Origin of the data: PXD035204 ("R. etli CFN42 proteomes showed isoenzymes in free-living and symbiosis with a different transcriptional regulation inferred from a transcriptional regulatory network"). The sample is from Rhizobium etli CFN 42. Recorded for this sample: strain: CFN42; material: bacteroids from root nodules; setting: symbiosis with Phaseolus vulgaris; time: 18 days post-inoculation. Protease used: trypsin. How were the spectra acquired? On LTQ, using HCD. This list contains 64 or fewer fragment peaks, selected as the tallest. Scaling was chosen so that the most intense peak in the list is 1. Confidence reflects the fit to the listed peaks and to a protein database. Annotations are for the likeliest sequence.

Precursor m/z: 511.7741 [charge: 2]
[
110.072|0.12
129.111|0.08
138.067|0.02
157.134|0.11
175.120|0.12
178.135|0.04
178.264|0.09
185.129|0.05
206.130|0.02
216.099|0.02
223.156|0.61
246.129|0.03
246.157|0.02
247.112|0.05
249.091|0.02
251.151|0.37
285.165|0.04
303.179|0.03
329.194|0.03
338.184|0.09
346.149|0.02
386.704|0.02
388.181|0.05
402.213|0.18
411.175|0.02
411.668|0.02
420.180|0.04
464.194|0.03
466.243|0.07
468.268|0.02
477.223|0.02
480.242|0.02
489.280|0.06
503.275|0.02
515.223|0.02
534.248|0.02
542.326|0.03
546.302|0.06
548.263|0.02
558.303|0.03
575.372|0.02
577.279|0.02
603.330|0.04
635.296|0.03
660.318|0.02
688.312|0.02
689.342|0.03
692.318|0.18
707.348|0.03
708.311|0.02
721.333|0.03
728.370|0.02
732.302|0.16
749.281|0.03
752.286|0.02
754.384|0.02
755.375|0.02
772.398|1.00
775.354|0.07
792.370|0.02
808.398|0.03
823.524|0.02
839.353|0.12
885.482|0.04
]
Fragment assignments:
immonium H 110.072
y1 175.120
a2 223.156
b2 251.151
y7^2 386.704
y5 546.302
y7-H2O 754.384
y7-NH3 755.375
y7 772.398
y8 885.482
Proposed peptide: HIPESGNLR
Chance of being right: 90%
Chemical formula: C43H71N15O14
Precursor mass error: +3.1 ppm
Explained intensity: 50%
From protein: Dipeptide ABC transporter, substrate-binding protein (dppAf, Q2JZ57)
Protein positions: 239-247